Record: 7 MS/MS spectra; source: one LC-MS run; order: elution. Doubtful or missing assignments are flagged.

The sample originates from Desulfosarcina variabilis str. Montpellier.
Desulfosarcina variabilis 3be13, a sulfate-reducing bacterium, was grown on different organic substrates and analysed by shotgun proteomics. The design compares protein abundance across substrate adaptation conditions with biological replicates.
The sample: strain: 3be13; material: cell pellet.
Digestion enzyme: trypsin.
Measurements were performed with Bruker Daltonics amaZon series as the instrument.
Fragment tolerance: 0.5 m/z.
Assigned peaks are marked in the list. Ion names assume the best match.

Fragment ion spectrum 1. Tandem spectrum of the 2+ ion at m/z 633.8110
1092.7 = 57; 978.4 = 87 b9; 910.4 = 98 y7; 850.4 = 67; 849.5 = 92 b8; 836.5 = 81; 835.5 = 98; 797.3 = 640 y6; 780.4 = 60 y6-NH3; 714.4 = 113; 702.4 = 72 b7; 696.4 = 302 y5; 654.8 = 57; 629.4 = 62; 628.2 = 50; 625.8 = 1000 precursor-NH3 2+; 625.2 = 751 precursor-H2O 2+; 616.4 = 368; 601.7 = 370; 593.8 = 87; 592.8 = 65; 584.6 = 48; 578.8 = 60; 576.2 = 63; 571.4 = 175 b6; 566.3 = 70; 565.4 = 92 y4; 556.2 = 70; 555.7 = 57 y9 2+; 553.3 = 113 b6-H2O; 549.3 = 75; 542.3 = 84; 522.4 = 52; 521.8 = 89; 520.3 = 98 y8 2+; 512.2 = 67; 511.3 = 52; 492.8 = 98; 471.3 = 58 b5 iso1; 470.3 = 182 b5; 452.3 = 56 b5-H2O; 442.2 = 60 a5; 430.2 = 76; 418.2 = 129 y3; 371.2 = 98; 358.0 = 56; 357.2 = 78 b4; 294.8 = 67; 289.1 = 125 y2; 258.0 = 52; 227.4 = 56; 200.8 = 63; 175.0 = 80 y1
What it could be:
  VGAELTMM[Oxidation]ENR, probability 75%
  VGAELTM[Oxidation]MENR, probability 20%
The fragments leave the site open.
Neutral mass: 1265.607 Da

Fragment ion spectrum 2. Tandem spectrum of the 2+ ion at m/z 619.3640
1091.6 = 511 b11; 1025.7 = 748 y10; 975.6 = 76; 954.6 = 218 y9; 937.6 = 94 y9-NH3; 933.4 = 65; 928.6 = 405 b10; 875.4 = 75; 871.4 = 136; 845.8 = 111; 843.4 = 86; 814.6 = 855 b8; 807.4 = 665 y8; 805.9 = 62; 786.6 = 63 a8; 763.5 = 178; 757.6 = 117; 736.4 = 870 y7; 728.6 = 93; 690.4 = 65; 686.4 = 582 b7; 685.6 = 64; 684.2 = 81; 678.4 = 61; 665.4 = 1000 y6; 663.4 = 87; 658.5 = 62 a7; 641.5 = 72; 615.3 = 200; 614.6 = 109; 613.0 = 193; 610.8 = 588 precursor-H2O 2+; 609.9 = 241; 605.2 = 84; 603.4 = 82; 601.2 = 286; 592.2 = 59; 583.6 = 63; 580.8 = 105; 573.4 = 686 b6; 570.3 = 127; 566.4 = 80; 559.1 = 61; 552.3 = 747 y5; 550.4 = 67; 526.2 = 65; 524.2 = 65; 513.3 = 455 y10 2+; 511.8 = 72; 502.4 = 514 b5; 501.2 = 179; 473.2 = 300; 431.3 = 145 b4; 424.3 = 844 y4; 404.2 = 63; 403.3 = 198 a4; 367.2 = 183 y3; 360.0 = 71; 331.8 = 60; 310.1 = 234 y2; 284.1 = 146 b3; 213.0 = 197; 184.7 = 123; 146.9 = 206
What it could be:
  LVAFAAIQGGYK, probability 99%
Neutral mass: 1236.713 Da

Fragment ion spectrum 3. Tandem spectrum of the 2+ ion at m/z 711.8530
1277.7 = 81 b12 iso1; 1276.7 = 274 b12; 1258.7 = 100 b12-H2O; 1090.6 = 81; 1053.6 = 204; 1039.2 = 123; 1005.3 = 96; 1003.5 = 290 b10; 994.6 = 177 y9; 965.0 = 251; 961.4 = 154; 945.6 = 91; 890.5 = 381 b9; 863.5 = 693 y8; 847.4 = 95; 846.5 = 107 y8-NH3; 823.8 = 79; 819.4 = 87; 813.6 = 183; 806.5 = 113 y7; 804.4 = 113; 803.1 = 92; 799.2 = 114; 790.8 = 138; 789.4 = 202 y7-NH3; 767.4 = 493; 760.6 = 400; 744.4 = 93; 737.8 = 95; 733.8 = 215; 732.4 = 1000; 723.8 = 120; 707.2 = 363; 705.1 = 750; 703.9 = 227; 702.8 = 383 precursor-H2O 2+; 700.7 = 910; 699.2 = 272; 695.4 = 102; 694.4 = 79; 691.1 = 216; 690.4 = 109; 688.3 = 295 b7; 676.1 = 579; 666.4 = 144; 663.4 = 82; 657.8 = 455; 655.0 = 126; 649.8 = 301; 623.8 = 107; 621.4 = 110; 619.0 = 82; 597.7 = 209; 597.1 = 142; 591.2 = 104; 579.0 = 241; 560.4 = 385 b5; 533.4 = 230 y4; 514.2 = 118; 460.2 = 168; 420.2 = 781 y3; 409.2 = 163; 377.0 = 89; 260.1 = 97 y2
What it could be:
  DLEAMGADSIC[Carbamidomethyl]IK, probability 99%
Neutral mass: 1421.691 Da

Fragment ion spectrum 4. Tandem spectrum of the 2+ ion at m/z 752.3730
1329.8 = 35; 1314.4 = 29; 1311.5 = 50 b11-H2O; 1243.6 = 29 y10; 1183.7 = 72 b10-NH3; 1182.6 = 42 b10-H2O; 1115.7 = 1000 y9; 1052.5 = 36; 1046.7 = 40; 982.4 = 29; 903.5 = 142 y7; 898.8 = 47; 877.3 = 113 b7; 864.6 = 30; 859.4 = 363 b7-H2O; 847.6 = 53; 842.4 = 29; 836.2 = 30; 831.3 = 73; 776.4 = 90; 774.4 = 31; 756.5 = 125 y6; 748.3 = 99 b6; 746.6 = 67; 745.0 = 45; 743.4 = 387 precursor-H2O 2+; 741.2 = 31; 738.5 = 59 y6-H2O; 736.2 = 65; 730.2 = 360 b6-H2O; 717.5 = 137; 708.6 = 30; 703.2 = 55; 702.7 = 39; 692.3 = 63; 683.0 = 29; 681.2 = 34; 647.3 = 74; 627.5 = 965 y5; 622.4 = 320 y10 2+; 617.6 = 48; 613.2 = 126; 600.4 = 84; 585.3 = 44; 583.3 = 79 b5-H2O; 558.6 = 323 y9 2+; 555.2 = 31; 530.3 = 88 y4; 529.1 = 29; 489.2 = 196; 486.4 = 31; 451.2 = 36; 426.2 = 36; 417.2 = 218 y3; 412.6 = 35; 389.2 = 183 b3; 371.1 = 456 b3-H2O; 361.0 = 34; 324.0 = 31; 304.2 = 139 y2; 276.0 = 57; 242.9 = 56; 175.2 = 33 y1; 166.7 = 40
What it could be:
  EMQPDFEPILER, probability 99%
Neutral mass: 1502.731 Da

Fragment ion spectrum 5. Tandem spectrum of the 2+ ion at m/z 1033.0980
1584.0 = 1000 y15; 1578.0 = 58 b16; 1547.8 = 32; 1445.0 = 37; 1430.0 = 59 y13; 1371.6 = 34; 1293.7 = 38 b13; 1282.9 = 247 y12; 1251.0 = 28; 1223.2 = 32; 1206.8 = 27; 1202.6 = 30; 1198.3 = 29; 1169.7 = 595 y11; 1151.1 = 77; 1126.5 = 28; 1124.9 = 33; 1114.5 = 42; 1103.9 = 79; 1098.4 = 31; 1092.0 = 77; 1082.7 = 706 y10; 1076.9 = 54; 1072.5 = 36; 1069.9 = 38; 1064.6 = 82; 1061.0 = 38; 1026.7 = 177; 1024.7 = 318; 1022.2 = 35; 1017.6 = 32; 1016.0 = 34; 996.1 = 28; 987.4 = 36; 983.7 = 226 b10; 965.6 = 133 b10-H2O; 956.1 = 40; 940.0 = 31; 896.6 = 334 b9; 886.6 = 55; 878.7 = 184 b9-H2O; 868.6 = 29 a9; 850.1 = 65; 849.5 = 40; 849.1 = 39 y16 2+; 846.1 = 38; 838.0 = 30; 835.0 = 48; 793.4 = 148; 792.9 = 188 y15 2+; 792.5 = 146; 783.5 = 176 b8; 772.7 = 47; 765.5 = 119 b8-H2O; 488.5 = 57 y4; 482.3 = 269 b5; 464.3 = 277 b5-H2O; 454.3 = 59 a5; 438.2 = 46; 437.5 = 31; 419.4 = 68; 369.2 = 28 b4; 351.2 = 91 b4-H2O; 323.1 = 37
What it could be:
  LGPTLPGFLSPNVANVLVEK, probability 90%
Neutral mass: 2064.181 Da

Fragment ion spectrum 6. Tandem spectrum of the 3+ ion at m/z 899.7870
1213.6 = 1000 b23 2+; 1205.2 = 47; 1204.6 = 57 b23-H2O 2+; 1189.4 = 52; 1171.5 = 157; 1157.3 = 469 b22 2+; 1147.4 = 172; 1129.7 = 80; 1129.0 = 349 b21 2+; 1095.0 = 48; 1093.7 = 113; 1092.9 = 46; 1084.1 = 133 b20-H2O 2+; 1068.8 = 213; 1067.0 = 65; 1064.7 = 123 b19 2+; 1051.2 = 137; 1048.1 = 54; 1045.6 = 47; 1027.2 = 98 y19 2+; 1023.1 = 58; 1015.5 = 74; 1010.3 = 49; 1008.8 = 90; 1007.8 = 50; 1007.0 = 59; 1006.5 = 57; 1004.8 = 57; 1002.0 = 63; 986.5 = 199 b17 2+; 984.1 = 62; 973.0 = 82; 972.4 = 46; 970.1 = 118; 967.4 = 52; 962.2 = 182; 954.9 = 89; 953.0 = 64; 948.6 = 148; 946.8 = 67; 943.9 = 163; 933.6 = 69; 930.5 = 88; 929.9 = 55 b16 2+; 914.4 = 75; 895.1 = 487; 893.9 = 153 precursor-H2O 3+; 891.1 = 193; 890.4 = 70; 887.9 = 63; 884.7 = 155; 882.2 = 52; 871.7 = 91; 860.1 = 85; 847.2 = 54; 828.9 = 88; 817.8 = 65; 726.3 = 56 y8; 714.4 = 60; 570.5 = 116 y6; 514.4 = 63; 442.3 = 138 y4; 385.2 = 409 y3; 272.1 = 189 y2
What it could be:
  TVSLDELFEQGYEAIYLGVGAGLPR, probability 90%
Neutral mass: 2696.339 Da

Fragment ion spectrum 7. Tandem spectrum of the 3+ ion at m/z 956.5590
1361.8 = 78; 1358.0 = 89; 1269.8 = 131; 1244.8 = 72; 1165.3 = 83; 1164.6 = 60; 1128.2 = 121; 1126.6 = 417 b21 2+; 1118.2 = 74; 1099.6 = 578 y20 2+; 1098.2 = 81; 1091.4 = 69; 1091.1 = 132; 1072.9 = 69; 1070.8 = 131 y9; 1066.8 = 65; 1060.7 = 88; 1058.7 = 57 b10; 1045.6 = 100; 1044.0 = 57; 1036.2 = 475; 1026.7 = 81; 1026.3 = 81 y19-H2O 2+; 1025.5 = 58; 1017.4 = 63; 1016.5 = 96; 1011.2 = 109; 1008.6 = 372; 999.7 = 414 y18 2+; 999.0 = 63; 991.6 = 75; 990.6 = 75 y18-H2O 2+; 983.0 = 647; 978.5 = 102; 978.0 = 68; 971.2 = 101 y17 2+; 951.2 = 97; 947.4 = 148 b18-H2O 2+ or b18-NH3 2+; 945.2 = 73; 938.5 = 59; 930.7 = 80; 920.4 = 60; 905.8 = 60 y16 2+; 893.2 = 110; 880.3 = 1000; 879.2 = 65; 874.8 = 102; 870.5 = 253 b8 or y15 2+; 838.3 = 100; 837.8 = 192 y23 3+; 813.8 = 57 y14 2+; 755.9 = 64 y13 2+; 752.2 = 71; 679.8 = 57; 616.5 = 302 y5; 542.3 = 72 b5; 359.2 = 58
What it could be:
  LDEALKEAGMALDIVVEILLDREIAK, probability 90%
Neutral mass: 2866.655 Da